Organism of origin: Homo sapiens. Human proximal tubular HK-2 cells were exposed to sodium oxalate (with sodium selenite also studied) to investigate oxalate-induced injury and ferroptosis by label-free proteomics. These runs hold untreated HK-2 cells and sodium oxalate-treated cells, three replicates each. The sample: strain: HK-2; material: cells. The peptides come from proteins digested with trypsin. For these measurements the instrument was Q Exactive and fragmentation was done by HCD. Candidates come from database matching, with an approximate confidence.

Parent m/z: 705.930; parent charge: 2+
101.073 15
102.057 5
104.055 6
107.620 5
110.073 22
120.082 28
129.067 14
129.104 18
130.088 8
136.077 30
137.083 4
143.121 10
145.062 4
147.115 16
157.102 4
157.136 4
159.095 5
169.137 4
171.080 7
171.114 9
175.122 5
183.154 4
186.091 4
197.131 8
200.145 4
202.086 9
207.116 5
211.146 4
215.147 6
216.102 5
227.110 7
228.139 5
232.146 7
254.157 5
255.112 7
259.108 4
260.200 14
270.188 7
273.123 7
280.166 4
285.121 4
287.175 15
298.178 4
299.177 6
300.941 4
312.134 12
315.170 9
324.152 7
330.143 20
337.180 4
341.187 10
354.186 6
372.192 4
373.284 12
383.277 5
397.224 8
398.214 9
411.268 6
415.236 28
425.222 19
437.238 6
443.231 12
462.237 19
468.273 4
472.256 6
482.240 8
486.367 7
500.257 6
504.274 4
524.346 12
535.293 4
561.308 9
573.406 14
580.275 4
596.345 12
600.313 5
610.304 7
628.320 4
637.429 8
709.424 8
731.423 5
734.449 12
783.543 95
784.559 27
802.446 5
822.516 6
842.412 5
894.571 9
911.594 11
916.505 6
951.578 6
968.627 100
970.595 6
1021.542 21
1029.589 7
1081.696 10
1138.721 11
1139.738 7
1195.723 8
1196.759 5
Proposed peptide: GASGGIGQPLSLLLK
P(correct): 99%
Competing matches: none
Calculated monoisotopic mass: 1409.8242 Da
Matched intensity: 57%
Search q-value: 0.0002
Protein match: Malate dehydrogenase, mitochondrial (MDH2, P40926)
Protein positions: 31-45
Organism: Homo sapiens
Neutral mass: 1409.845 Da
Specificity: one end was not made by the enzyme
Order not fixed by the main ion series: G1-A2, P9-L10
Annotation: 968.627 (y(9)); 783.543 (y(7)); 415.236 (a(6)); 1021.542 (b(12)-NH3); 330.143 (b(5)); 425.222 (b(6)-H2O); 129.104 (y(1)-H2O); 147.115 (y(1)); 101.073 (a(2)); 573.406 (y(5)); 129.067 (b(2)); 260.200 (y(2)); 443.231 (b(6)); 373.284 (y(3)); 312.134 (b(5)-H2O); 1138.721 (y(11)); 911.594 (y(8)); 143.121 (int. GI-CO); 1081.696 (y(10)); 315.170 (int. SGGI); 171.114 (int. GI); 894.571 (y(8)-NH3); 202.086 (int. SGG); 482.240 (b(7)-H2O); 130.088 (y(1)-NH3); 486.367 (y(4)); 255.112 (b(4)-H2O); 610.304 (b(8)-H2O); 273.123 (b(4)); 951.578 (y(9)-NH3); 500.257 (b(7)); 299.177 (int. IGQ); 411.268 (int. PLSL); 472.256 (a(7)); 216.102 (b(3)); 383.277 (y(7)-H2O++); 600.313 (a(8)); 228.139 (int. GGI); 298.178 (int. PLS); 145.062 (int. SG); 628.320 (b(8)); 186.091 (int. GQ); 211.146 (int. PL); 280.166 (int. PLS-H2O)